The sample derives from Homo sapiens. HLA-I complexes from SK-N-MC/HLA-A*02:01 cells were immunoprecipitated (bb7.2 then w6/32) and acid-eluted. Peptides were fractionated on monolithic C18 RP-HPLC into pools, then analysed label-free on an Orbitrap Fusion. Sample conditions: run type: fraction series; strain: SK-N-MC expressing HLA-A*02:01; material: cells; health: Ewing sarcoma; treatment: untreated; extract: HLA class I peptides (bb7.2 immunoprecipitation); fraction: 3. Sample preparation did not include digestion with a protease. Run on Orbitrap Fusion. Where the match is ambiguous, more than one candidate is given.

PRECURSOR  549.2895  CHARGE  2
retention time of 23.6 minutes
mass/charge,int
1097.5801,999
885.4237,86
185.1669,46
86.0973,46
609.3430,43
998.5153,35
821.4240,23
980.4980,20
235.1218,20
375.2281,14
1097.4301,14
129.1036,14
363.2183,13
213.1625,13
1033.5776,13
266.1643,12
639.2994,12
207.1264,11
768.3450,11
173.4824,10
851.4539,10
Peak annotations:
- 1097.5801: p
- 885.4237: y7
- 185.1669: a2
- 86.0973: immonium L/I
- 609.3430: y5
- 998.5153: y8
- 821.4240: y7-CH4SO
- 980.4980: b8
- 375.2281: y3
- 363.2183: int(PHK)
- 213.1625: b2
- 851.4539: b7
Peptide call: VIM[Oxidation]EPHKEV
Reliability: very high, 99%
Chemical formula: C48H80N12O15S | Calculated monoisotopic mass: 1096.5587 Da | Error: +5.2 ppm | Share of listed intensity explained: 92% | Neutral mass: 1096.564 Da